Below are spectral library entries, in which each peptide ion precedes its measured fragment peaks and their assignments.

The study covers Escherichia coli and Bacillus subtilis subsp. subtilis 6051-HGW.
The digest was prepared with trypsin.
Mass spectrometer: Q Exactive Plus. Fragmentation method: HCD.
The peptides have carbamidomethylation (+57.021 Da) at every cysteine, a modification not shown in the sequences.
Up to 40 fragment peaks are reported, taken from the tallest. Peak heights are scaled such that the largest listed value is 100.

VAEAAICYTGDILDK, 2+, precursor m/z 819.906
<pre>
1084.50[100] y9
1197.58[60] y10
272.12[48] AEA internal
442.23[45] b5
171.11[44] b2
924.46[42] y8
300.15[38] b3
343.16[38] AEAA internal
1268.61[36] y11
201.09[27] AE internal
143.12[26] a2
761.40[24] y7
371.19[21] b4
414.24[19] a5
375.22[19] y3
660.36[18] y6
397.21[15]
1339.66[15] y12
488.31[14] y4
555.32[14] b6
262.14[13] y2
1123.54[7]
1067.48[7] y9-NH3
456.25[7]
129.10[7] y1-H2O
147.11[7] y1
326.17[7]
242.15[6]
353.18[6] b4-H2O
313.19[6]
823.36[6]
484.28[5]
120.50[5]
343.20[5] a4
597.20[5]
197.13[4]
417.22[4]
367.20[4]
510.30[4]
254.11[4] AEA-H2O internal
</pre>
Reliability: very strong, 99%